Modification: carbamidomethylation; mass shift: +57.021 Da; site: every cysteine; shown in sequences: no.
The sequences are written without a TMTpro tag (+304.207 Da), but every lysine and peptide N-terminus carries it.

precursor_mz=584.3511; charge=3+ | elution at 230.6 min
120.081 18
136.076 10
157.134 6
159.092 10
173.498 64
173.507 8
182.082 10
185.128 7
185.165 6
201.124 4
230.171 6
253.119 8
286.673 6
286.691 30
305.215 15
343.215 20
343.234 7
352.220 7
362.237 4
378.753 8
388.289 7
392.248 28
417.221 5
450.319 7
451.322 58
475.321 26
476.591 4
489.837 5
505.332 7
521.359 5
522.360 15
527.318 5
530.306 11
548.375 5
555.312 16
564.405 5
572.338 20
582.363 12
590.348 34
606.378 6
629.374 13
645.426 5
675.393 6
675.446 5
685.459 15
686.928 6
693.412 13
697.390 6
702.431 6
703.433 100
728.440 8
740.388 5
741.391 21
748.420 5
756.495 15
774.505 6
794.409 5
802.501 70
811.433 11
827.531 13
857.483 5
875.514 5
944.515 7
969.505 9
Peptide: GLPIAAINDMK
ID confidence: 0.99
Other contenders: none
Molecular formula: C66[13C]14H137N15[15N]4O21S
Theoretical neutral mass: 1750.0308 Da
Explained intensity: 20%
Backbone bonds with an ion: 9 of 10
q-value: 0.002
Stretches of unproven order: P3-I4
Fragment annotation:
ion	m/z
y1	451.322
b2	475.321
b4	685.459
b5	756.495
tag ion	305.215
b6	827.531
y2	582.363
y4	811.433
y3	697.390
y4-NH3	794.409
b1	362.237

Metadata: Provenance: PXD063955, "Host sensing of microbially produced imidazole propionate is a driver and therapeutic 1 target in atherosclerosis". This sample is of Mus musculus origin. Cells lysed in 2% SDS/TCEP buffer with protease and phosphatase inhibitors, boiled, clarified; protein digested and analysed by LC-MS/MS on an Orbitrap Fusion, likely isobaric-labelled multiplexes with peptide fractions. The proteins had been digested by trypsin. Setup: Orbitrap Fusion, HCD.